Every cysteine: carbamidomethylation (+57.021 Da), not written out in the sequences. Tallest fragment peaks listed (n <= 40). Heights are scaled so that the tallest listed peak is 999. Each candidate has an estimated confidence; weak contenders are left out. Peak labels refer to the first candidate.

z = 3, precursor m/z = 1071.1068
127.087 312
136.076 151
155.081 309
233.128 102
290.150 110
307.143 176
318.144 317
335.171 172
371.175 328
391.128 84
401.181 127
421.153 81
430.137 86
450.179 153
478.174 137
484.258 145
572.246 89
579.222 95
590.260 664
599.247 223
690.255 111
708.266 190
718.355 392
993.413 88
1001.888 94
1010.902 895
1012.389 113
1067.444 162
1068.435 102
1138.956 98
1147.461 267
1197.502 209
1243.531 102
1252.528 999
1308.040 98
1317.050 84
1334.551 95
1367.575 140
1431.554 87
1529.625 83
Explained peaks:
m/z 307.14: y2 +CK
m/z 590.26: y5 +PGE
m/z 718.36: y6 +K
m/z 993.41: y8 +CD
m/z 1197.50: y10 +GF
m/z 1334.55: y11 +H
m/z 1010.90: y17²⁺
m/z 1067.44: y18²⁺ +L
m/z 1147.46: y19²⁺ +C
m/z 1252.53: y21²⁺ +PI
m/z 1317.05: y22²⁺ +E
m/z 1367.58: y23²⁺ +T
m/z 155.08: b2 +GP
m/z 318.14: b3 +Y
m/z 478.17: b4 +C
m/z 579.22: b5 +T
m/z 708.27: b6 +E
m/z 572.25: y5-H2O
m/z 1001.89: y17-H2O²⁺
m/z 1243.53: y21-H2O²⁺
m/z 1308.04: y22-H2O²⁺
m/z 690.26: b6-H2O
m/z 127.09: a2
m/z 290.15: a3
m/z 450.18: a4
m/z 371.18: internal PIC
m/z 391.13: internal CTE
m/z 421.15: internal PYC
m/z 430.14: internal PGCD
m/z 484.26: internal PICL
m/z 136.08: imm(Y)
Match: GPYCTEPICLPGCDEQHGFCDKPGECK
Estimated confidence: almost certain, 99%
Modifications: only the fixed ones | Theoretical neutral mass: 3210.2973 Da | Precursor mass error: +0.4 ppm | Bond coverage: 14 of 26 | Neutral mass: 3210.299 Da | Residues the ladder does not order: G1-P2, P7-I8, P11-Q16, G18-F19, C20-D21, P23-E25, C26-K27

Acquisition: The data were collected using HCD fragmentation. Source: synthetic peptides.